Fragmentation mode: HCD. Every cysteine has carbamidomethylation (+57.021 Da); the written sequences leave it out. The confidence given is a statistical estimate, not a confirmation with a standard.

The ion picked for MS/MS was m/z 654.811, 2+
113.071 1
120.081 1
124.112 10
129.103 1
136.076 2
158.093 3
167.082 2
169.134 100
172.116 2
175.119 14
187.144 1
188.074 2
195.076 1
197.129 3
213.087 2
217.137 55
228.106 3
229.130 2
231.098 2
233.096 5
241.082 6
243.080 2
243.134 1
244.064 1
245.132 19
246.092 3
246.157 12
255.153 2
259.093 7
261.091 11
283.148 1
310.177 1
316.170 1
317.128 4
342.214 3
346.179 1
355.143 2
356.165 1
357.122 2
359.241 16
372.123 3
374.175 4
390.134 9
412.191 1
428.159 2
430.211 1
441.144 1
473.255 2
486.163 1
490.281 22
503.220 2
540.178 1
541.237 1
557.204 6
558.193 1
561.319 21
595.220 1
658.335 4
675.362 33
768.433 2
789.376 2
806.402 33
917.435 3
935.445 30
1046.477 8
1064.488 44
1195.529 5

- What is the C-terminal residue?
  Arginine (R)

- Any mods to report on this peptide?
  No, nothing to report.

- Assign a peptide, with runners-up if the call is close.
  LMEEMNAMLAR
ID confidence: 0.99
Runners-up: none in contention

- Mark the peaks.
  158.09  y1-NH3
175.12  y1
217.14  a2
229.13  y2-NH3
231.10  EE-CO internal
233.10  ME-CO internal
241.08  EE-H2O internal
243.08  ME-H2O internal
245.13  b2
246.09  MN internal
246.16  y2
259.09  EE internal
261.09  ME internal
316.17  AML internal
317.13  MNA internal
342.21  y3-NH3
346.18  a3
356.17  b3-H2O
359.24  y3
372.12  MEE-H2O internal
374.18  b3
390.13  MEE internal
430.21  NAML internal
473.26  y4-NH3
490.28  y4
503.22  b4
561.32  y5
658.34  y6-NH3
675.36  y6
789.38  y7-NH3
806.40  y7
917.44  y8-H2O
935.45  y8
1046.48  y9-H2O
1064.49  y9
1195.53  y10

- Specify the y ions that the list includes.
  y1, y2, y3, y4, y5, y6, y7, y8, y9 and y10.

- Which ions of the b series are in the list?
  b2, b3 and b4.

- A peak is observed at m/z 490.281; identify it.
  Identity of m/z 490.281: y4 - the last 4 residues (MLAR), charge 1+.

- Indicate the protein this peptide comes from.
  Vasodilator-stimulated phosphoprotein (VASP, P50552), residues 263 to 273.